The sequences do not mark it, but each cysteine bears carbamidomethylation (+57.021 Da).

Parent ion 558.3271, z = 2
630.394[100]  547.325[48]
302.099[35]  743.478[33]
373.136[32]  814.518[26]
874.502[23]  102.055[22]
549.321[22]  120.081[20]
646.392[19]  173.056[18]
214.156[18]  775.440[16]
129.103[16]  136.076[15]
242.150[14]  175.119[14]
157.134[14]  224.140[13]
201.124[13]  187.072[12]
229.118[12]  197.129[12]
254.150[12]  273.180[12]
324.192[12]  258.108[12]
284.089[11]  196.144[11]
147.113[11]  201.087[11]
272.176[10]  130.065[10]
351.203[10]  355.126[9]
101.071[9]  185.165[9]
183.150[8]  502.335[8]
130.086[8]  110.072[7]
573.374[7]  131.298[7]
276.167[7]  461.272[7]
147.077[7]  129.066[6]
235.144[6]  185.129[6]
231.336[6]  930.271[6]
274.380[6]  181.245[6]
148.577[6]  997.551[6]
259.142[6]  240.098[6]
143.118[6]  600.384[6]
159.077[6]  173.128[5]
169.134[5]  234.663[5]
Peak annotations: y1 +K = 147.113, y3 +GF = 351.203, y5 +PV = 547.325, y6 +V = 646.392, y7 +E = 775.440, y8 +V = 874.502, b2 +QL = 242.150, y1-H2O = 129.103, y1-NH3 = 130.086, b2-H2O = 224.140, b3-NH3 = 324.192, a1 = 101.071, a2 = 214.156, p-H2O^2 = 549.321, PVG internal = 254.150, imm. E = 102.055, imm. F = 120.081
Proposed peptides:
#1 QLVEVPVGFK (0.99)
Theoretical neutral mass: 1114.6386 Da
Mass error: +0.9 ppm
Explained intensity: 33%
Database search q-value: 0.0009
Protein match: Probable phosphoglucomutase PgmA (Glucose phosphomutase) (PGM) (pgmA, I6Y2G3)
Precursor neutral mass: 1114.640 Da

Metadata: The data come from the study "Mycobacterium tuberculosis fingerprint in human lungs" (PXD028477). The study covers Homo sapiens and Mycobacterium tuberculosis H37Rv. EBC lyophilised; 35 µg protein in 5% SDS, TCEP/chloroacetamide, S-Trap trypsin digestion; nanoLC C18 50 cm, 60 min gradient, Q Exactive HF-X DDA top12 HCD; Mascot search against human and M. tuberculosis H37Rv. Experimental condition: material: exhaled breath condensate; extract: total protein, trypsin digest. Enzyme used for proteolysis: trypsin. Mass spectrometer used: Q Exactive HF-X.